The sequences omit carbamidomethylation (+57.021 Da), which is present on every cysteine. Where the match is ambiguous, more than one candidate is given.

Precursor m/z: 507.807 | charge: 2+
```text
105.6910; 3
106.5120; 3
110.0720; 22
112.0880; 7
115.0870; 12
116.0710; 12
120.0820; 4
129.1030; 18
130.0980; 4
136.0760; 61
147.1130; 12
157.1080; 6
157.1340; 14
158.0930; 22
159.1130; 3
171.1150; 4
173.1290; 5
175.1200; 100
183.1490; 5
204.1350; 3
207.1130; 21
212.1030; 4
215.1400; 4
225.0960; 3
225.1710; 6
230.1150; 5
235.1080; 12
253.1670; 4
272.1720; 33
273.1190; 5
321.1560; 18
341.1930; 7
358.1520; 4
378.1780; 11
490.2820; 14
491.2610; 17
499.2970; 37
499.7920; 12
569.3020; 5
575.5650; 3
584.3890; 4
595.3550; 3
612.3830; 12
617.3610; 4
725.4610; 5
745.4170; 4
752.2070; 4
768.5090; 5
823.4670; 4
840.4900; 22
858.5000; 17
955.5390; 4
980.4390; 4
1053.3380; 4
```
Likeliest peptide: RLQTIIDR (firm, 99%)
Modified residues: none; Molecular formula: C43H79N15O13; Calculated mass: 1013.5982 Da; Matched intensity: 40%; Bond coverage: 7 of 7; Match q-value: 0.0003; From protein: Cell wall biogenesis protein phosphatase Ssd1 (gul-1, Q1K842); Protein's organism: Neurospora crassa; Order taken from the database: none
Peak labels: 112.0880 (R-NH3 immonium), 157.1080 (y1-H2O), 158.0930 (y1-NH3), 175.1200 (y1), 253.1670 (b2-NH3), 273.1190 (y2-NH3), 499.2970 (b4), 584.3890 (a5), 595.3550 (b5-NH3), 612.3830 (b5), 617.3610 (y5), 725.4610 (b6), 745.4170 (y6), 823.4670 (b7-NH3), 840.4900 (b7), 858.5000 (y7)

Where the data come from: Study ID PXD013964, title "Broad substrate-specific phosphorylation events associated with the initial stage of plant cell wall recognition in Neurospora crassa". The material is from Neurospora crassa. Sample details: strain: FGSC 2489; genotype: wild type; medium: Vogel's salts, pre-grown on 2% sucrose; treatment: cellobiose; dose: 0.5%; time: 2 minute. The proteins had been digested by trypsin. The measurements were made on Q Exactive.